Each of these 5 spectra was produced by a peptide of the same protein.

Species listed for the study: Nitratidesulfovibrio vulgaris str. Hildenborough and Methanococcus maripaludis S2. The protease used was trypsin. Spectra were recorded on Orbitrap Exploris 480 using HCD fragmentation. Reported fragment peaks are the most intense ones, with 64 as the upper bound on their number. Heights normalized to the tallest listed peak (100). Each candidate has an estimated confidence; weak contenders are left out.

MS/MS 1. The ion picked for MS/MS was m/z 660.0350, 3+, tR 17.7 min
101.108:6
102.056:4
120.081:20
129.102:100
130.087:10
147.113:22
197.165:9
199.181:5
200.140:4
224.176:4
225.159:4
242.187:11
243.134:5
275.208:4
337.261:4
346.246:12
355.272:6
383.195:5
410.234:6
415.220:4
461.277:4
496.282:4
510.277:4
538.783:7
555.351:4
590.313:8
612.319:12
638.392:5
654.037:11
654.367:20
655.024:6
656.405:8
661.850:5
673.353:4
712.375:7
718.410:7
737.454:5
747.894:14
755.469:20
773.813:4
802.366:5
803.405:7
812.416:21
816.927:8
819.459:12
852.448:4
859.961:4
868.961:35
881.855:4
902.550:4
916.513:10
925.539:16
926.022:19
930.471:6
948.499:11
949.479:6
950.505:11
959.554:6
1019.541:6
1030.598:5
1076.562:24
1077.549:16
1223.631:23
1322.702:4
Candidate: KLIEATVFGAETKEDAKK (prob. 99%)
Peak labels: 147.113 y1, 275.208 y2, 346.246 y3, 461.277 y4, 590.313 y5, 718.410 y6, 819.459 y7, 410.234 y7 2+, 948.499 y8, 1019.541 y9, 510.277 y9 2+, 1076.562 y10, 538.783 y10 2+, 1223.631 y11, 612.319 y11 2+, 1322.702 y12, 661.850 y12 2+, 712.375 y13 2+, 747.894 y14 2+, 812.416 y15 2+, 868.961 y16 2+, 242.187 b2, 355.272 b3, 555.351 b5, 656.405 b6, 755.469 b7, 959.554 b9, 1030.598 b10, 816.927 b15 2+, 852.448 b16 2+, 129.102 y1-H2O, 130.087 y1-NH3, 803.405 y15-H2O 2+, 859.961 y16-H2O 2+, 224.176 b2-H2O, 225.159 b2-NH3, 337.261 b3-H2O, 638.392 b6-H2O, 737.454 b7-H2O, 101.108 a1, 654.037 precursor-H2O 3+, 200.140 int AK, 243.134 int IE, 415.220 int IEAT, 102.056 immonium E, 120.081 immonium F, 654.367 precursor-H2O 3+ isotope

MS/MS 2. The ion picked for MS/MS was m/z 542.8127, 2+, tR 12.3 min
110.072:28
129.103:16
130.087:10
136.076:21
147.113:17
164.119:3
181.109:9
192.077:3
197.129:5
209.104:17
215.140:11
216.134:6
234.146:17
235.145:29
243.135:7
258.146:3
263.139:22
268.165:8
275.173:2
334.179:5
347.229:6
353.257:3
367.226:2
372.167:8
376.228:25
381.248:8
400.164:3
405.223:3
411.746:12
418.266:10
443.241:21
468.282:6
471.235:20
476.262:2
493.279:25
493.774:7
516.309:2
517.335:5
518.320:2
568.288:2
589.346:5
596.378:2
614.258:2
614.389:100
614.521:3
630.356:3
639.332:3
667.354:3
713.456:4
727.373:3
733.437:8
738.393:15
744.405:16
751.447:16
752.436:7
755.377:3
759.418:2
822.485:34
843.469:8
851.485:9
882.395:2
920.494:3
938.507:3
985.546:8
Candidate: VYAHPVALSK (prob. 99%)
Peak labels: 147.113 y1, 234.146 y2, 347.229 y3, 418.266 y4, 517.335 y5, 614.389 y6, 751.447 y7, 376.228 y7 2+, 822.485 y8, 411.746 y8 2+, 985.546 y9, 493.279 y9 2+, 263.139 b2, 334.179 b3, 471.235 b4, 568.288 b5, 667.354 b6, 738.393 b7, 851.485 b8, 938.507 b9, 129.103 y1-H2O, 130.087 y1-NH3, 216.134 y2-H2O, 596.378 y6-H2O, 733.437 y7-H2O, 367.226 y7-H2O 2+, 920.494 b9-H2O, 235.145 a2, 443.241 a4, 181.109 int AH-CO, 197.129 int PV, 209.104 int AH, 268.165 int PVA, 372.167 int YAH, 381.248 int PVAL, 405.223 int AHPV, 468.282 int PVALS, 110.072 immonium H, 136.076 immonium Y

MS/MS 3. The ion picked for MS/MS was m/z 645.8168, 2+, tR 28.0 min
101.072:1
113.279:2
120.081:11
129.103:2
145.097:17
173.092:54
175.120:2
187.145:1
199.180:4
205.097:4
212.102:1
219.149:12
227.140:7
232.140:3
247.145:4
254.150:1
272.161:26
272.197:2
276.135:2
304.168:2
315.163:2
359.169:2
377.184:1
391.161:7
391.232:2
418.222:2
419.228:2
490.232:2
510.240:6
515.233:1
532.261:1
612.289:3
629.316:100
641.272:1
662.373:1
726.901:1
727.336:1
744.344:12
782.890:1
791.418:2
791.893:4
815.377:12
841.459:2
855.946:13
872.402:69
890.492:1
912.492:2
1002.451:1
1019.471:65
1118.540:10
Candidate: TAVFGADPNWGR (prob. 99%)
Peak labels: 175.120 y1, 232.140 y2, 418.222 y3, 532.261 y4, 629.316 y5, 744.344 y6, 815.377 y7, 872.402 y8, 1019.471 y9, 510.240 y9 2+, 1118.540 y10, 173.092 b2, 272.161 b3, 419.228 b4, 515.233 y4-NH3, 612.289 y5-NH3, 1002.451 y9-NH3, 254.150 b3-H2O, 145.097 a2, 391.232 a4, 205.097 int FG, 212.102 int PN, 219.149 int VF-CO, 247.145 int VF, 276.135 int FGA, 304.168 int VFG, 391.161 int FGAD, 120.081 immonium F

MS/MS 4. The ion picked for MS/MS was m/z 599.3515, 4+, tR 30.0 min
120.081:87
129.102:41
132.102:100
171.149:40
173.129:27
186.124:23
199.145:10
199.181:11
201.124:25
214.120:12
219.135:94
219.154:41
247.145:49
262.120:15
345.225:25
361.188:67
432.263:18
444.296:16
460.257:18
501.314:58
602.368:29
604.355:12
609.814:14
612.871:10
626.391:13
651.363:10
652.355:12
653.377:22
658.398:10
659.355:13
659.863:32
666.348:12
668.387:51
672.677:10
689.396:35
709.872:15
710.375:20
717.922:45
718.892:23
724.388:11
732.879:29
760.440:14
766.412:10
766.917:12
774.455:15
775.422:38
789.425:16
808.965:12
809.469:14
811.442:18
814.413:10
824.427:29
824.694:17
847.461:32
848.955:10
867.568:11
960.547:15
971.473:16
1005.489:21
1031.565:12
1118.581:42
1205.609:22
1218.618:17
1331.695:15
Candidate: KAAELLKIPENQVLSASTGVIGR (prob. 99%)
Peak labels: 345.225 y3, 444.296 y4, 501.314 y5, 602.368 y6, 689.396 y7, 760.440 y8, 847.461 y9, 960.547 y10, 651.363 y13 2+, 626.391 b6, 867.568 b8, 604.355 b11 2+, 668.387 b12 2+, 717.922 b13 2+, 774.455 b14 2+, 659.863 b12-NH3 2+, 808.965 b15-H2O 2+, 809.469 b15-NH3 2+

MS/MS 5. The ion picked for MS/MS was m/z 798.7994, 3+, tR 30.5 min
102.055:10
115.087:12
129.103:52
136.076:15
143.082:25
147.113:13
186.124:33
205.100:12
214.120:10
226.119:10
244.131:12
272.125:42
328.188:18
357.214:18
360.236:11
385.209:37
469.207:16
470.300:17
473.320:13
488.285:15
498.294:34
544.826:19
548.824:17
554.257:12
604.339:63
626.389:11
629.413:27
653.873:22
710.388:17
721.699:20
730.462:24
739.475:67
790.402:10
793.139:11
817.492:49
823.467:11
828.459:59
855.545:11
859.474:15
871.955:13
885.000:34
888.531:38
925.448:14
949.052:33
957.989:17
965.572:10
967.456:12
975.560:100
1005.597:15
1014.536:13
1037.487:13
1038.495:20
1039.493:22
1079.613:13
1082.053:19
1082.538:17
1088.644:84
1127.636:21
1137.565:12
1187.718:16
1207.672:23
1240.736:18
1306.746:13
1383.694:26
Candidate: AAELLKIPENQVLSASTGVIGRK (prob. 99%)
Peak labels: 147.113 y1, 360.236 y3, 473.320 y4, 629.413 y6, 730.462 y7, 817.492 y8, 888.531 y9, 975.560 y10, 488.285 y10 2+, 1088.644 y11, 544.826 y11 2+, 1187.718 y12, 828.459 y16 2+, 885.000 y17 2+, 949.052 y18 2+, 1005.597 y19 2+, 143.082 b2, 272.125 b3, 385.209 b4, 498.294 b5, 626.389 b6, 739.475 b7, 965.572 b9, 1079.613 b10, 1207.672 b11, 604.339 b11 2+, 1306.746 b12, 653.873 b12 2+, 129.103 y1-H2O, 115.087 a2, 244.131 a3, 357.214 a4, 470.300 a5, 469.207 int PENQ, 102.055 immonium E

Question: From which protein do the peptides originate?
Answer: Glutamate N-acetyltransferase (argJ, P62065, Methanococcus maripaludis).

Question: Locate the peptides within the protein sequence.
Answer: VYAHPVALSK (50-59), KAAELLKIPENQVLSASTGVIGR (95-117), AAELLKIPENQVLSASTGVIGRK (96-118), KLIEATVFGAETKEDAKK (275-292), TAVFGADPNWGR (305-316).

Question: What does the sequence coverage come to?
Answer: The covered part amounts to 64 of 408 residues (16%).